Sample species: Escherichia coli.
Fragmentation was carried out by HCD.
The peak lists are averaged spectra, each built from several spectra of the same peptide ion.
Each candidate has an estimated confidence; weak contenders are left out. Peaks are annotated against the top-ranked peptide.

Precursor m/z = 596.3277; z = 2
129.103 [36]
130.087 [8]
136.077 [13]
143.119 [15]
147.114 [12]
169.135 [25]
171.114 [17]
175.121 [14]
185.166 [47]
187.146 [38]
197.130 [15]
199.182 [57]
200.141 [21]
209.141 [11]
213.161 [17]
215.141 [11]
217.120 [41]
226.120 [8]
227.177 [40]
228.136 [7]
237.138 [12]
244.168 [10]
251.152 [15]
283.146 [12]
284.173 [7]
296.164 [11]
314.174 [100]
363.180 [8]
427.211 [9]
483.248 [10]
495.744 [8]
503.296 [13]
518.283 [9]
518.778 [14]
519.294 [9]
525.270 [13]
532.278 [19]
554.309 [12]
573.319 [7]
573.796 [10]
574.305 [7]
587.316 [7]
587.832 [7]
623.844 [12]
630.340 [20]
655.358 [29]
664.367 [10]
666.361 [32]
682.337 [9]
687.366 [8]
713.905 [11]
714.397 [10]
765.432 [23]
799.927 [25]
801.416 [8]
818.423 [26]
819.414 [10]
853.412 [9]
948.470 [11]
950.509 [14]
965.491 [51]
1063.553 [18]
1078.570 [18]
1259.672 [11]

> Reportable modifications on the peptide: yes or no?
No, there is none to report.

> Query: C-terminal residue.
It is arginine (R).

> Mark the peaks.
175.121 = y1, 503.296 = y5, 666.361 = y6, 765.432 = y7, 950.509 = y9, 1078.570 = y11, 171.114 = b2, 143.119 = a2, 136.077 = immonium Y

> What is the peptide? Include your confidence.
IGAGQVYGLSAR [near certain, 98%]
Probably mixed in: ILFYTGVNHK/2 at m/z 596.33, with 147.114 = y1, 227.177 = b2, 284.173 = y2, 554.309 = y5, 655.358 = y6, 818.423 = y7, 965.491 = y8